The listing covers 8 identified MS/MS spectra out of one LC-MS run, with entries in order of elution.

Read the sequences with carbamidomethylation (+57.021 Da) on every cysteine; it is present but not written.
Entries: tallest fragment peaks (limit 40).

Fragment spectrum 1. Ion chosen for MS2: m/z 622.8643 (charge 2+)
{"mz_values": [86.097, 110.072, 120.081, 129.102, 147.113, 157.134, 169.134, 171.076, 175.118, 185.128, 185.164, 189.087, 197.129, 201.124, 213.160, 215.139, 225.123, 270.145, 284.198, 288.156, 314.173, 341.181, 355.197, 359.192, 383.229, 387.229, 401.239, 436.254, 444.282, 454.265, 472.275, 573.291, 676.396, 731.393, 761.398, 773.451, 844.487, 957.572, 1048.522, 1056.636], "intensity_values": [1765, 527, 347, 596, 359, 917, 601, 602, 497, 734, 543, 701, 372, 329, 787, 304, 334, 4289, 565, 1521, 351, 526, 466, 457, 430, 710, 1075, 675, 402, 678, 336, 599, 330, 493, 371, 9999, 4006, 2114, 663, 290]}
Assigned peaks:
  175.118 y1
  676.396 y6
  773.451 y7
  387.229 y7(2+)
  844.487 y8
  957.572 y9
  1056.636 y10
  189.087 b2
  288.156 b3
  401.239 b4
  472.275 b5
  171.076 b2-H2O
  270.145 b3-H2O
  383.229 b4-H2O
  454.265 b5-H2O
  444.282 a5
  157.134 internal LA-CO
  185.128 internal LA
  185.164 internal VL-CO
  201.124 internal TV
  213.160 internal VL
  284.198 internal VLA
  86.097 immonium L/I
Top candidate: STVLAPTTVVTR
Confidence in the match: 0.99
Close rivals: none found
Formula: C54H97N15O18
Explained intensity: 81%
Observed mass: 1243.714 Da

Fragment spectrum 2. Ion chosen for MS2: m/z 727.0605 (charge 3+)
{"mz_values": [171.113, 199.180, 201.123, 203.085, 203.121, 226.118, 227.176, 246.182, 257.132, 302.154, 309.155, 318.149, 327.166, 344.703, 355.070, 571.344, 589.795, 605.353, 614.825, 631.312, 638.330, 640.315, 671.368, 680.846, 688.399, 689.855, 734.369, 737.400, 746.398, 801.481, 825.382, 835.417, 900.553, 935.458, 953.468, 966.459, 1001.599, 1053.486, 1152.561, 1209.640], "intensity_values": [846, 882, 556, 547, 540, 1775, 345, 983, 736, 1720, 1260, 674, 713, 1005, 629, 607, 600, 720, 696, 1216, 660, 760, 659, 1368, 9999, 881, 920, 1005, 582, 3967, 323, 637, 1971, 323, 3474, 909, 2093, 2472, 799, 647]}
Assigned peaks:
  688.399 y6
  344.703 y6(2+)
  801.481 y7
  900.553 y8
  1001.599 y9
  671.368 y12(2+)
  638.330 b6
  737.400 b7
  953.468 b9
  589.795 b11(2+)
  640.315 b12(2+)
  689.855 b13(2+)
  746.398 b14(2+)
  605.353 y11-NH3(2+)
  935.458 b9-H2O
  631.312 b12-H2O(2+)
  680.846 b13-H2O(2+)
  201.123 internal VT
  226.118 internal PQ
  309.155 internal PQT-H2O
  327.166 internal PQT
Top candidate: KHESGVVTDPQTVLPTTTLR
Confidence in the match: 0.90
Close rivals: none found
Formula: C94H159N27O32
Explained intensity: 69%
Observed mass: 2178.160 Da

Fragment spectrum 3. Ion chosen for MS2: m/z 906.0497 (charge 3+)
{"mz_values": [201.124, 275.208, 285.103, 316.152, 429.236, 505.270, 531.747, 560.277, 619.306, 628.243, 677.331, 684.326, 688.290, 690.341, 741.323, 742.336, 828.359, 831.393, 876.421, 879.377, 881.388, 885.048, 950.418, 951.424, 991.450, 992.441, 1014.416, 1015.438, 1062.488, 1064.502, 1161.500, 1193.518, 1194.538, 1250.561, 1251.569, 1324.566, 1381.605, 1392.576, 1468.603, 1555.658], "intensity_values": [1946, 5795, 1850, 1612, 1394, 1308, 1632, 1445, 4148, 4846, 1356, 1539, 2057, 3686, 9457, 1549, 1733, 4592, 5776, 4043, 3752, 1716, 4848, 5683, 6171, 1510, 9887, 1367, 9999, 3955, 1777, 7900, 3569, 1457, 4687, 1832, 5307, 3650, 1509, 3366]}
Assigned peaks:
  275.208 y2
  505.270 y4
  619.306 y5
  690.341 y6
  876.421 y7
  991.450 y8
  1062.488 y9
  531.747 y9(2+)
  1193.518 y10
  1324.566 y11
  1381.605 y12
  1468.603 y13
  1555.658 y14
  285.103 b2
  628.243 b5
  741.323 b6
  828.359 b7
  1014.416 b9
  1161.500 b10
  1392.576 b13
  677.331 b6-CH4SO
Top candidate: HM[Oxidation]DDIISGEFSSGMMADWANDDKK
Confidence in the match: 0.99
Close rivals: none found
Formula: C113H170N30O42S3
Explained intensity: 64%
Observed mass: 2715.127 Da
Further peaks fit a co-eluting peptide: VTDIMGEIASASDEQSR, charge 2, m/z 904.92; its peaks: b2 201.124, b3 316.152, b4 429.236, b5 560.277, y8 879.377, y9 950.418

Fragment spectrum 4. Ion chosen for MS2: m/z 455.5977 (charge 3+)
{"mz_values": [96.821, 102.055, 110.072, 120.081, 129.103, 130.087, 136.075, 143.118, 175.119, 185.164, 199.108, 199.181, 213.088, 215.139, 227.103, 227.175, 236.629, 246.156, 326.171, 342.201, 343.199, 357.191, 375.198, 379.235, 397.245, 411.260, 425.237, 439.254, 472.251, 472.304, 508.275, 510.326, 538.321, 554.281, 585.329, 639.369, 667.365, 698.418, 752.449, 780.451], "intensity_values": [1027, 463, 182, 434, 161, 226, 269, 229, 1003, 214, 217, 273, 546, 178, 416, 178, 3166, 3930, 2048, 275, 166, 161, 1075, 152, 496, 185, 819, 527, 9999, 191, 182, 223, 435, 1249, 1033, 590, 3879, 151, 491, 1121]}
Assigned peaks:
  175.119 y1
  246.156 y2
  375.198 y3
  472.251 y4
  236.629 y4(2+)
  585.329 y5
  698.418 y6
  326.171 b3
  439.254 b4
  538.321 b5
  667.365 b6
  780.451 b7
  357.191 y3-H2O
  411.260 a4
  510.326 a5
  639.369 a6
  752.449 a7
  199.108 internal PE-CO
  199.181 internal IL-CO
  213.088 internal PD
  227.103 internal PE
  227.175 internal IL
  342.201 internal LVE
  425.237 internal PDLV
  554.281 internal PDLVE
  102.055 immonium E
Top candidate: LPDLVEILPEAR
Confidence in the match: 0.99
Close rivals: none found
Formula: C62H105N15O19
Explained intensity: 89%
Observed mass: 1363.771 Da

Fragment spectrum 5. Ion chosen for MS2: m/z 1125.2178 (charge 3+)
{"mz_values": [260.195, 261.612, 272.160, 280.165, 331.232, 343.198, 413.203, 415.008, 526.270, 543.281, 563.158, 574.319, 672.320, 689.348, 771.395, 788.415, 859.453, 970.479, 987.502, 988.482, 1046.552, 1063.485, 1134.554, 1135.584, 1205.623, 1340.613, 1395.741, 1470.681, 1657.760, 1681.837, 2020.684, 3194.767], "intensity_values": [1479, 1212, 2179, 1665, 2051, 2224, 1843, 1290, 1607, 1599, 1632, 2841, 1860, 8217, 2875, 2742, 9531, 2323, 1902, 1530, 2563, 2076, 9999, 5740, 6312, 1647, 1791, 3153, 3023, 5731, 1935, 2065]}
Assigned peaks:
  260.195 y2
  331.232 y3
  574.319 y5
  689.348 y6
  788.415 y7
  859.453 y8
  987.502 y9
  1205.623 y11
  272.160 b3
  343.198 b4
  543.281 b6
  672.320 b7
  771.395 b8
  1063.485 b10
  1657.760 b15
  970.479 y9-NH3
  413.203 internal PSID
Top candidate: SALAEAEVEYYDKTSPSIDVAFQAVDQDALK
Confidence in the match: 0.99
Close rivals: none found
Formula: C149H229N35O54
Explained intensity: 56%
Observed mass: 3372.632 Da

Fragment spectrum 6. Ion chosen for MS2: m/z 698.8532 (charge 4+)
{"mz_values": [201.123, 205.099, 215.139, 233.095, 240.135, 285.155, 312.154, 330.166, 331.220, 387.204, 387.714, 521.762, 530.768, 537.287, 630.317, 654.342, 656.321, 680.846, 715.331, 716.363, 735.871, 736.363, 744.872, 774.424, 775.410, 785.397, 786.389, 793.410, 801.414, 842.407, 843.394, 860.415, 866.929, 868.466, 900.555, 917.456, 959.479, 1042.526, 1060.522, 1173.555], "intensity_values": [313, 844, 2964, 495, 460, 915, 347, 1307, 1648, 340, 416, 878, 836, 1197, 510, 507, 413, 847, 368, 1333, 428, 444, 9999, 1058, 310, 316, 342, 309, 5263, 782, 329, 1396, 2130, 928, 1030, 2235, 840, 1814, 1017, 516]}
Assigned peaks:
  331.220 y2
  774.424 y6
  387.714 y6(2+)
  537.287 y9(2+)
  630.317 y11(2+)
  680.846 y12(2+)
  716.363 y13(2+)
  744.872 y14(2+)
  801.414 y15(2+)
  866.929 y16(2+)
  917.456 y17(2+)
  285.155 b3
  656.321 b6
  860.415 b8
  959.479 b9
  1060.522 b10
  735.871 y14-H2O(2+)
  736.363 y14-NH3(2+)
  842.407 b8-H2O
  843.394 b8-NH3
  1042.526 b10-H2O
  1173.555 b11-H2O
  201.123 internal VT
  205.099 internal TM-CO
  233.095 internal TM
Top candidate: QGVLEEFGVTMIGATADAIDKAEDRR
Confidence in the match: 0.99
Close rivals: none found
Formula: C118H194N34O42S
Explained intensity: 77%
Observed mass: 2791.384 Da

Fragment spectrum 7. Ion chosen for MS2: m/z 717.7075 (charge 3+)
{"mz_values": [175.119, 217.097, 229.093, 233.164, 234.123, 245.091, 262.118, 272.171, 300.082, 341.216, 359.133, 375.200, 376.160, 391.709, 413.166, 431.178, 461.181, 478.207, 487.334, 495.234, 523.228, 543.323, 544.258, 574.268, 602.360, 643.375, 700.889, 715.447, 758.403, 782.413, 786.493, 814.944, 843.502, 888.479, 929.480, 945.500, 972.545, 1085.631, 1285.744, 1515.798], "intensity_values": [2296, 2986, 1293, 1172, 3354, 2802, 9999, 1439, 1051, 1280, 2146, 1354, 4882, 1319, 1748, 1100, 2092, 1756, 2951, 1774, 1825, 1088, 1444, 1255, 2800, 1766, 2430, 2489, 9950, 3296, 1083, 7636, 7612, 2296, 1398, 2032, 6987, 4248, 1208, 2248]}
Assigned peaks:
  175.119 y1
  487.334 y4
  602.360 y5
  715.447 y6
  843.502 y8
  972.545 y9
  1085.631 y10
  543.323 y10(2+)
  1285.744 y12
  643.375 y12(2+)
  700.889 y13(2+)
  262.118 b2
  376.160 b3
  523.228 b4
  245.091 b2-NH3
  359.133 b3-NH3
  234.123 a2
  495.234 a4
  229.093 internal NN
  375.200 internal NFI
Top candidate: FNNFINDSLLEGAIDALKR with an M+1 precursor
Confidence in the match: 0.90
Close rivals: none found
Formula: C96H152N26O30
Explained intensity: 57%
Observed mass: 2150.101 Da (M+1 peak)

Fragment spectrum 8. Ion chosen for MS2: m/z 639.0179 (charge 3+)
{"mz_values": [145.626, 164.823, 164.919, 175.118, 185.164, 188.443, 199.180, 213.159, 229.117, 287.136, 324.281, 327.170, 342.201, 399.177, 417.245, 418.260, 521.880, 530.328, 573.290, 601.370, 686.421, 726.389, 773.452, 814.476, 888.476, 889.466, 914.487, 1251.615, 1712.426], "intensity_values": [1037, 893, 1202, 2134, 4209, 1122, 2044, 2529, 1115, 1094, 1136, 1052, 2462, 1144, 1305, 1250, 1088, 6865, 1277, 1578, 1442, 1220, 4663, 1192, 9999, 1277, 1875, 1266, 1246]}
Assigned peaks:
  175.118 y1
  417.245 y3
  530.328 y4
  686.421 y6
  773.452 y7
  888.476 y8
  342.201 b3
  914.487 b9
  287.136 y2-NH3
  199.180 a2
  185.164 internal VL-CO
  213.159 internal VL
  229.117 internal ID
Top candidate: LIDITTDAAIDSGVLLER
Confidence in the match: 0.90
Close rivals: none found
Formula: C83H143N21O30
Explained intensity: 69%
Observed mass: 1914.032 Da

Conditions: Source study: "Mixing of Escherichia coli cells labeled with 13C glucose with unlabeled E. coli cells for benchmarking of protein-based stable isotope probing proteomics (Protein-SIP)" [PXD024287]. The biological source of the sample is Escherichia coli. Benchmark for protein-based stable isotope probing (Protein-SIP) algorithms. Escherichia coli was grown to near-complete labeling on M9 glucose in which 1% or 10% of the glucose was single-carbon (13C2) or fully labeled (13C1-6) 13C glucose, in triplicate cultures. Labeled cells were then mixed with unlabeled cells at fixed ratios (50% to 99% unlabeled) to test quantification of partial labeling. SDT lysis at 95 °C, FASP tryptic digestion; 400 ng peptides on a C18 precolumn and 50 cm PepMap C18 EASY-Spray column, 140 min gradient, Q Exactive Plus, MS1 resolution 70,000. Digested with trypsin. Precursors were fragmented using HCD; instrument: Q Exactive Plus.